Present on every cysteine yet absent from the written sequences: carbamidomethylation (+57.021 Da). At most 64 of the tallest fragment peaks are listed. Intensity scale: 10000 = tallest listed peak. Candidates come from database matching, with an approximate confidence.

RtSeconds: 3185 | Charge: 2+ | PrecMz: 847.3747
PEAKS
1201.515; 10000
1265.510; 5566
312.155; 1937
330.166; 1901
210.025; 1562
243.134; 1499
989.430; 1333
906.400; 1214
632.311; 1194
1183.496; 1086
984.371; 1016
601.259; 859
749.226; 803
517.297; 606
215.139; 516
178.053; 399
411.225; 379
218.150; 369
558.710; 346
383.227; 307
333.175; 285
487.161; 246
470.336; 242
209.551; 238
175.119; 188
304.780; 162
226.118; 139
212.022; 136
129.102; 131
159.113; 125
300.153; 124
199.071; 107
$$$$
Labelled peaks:
- 129.102: y1-H2O
- 215.139: a2
- 218.150: y2
- 243.134: b2
- 300.153: internal DAL
- 312.155: b3-H2O
- 330.166: b3
- 333.175: y3
- 411.225: b4-H2O
- 517.297: y5
- 749.226: internal PDM(ox)NCD
- 906.400: y8
- 989.430: y9-CH4SO
- 1201.515: y11-CH4SO
- 1265.510: y11
Sequences that fit:
#1 LESVPDM(ox)NCDALDAK - 99%
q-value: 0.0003
Observed mass: 1692.735 Da
Stretches of unproven order: L1-E2, P5-M7, N8-D10, A11-L12, A14-K15

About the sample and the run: In terms of species, the sample is from Chlamydomonas reinhardtii. Recorded for this sample: material: isolated lipid droplets; treatment: nitrogen starvation; genotype: abhd1-1 knockout. Digestion protease: trypsin. Analysis was carried out on Q Exactive HF.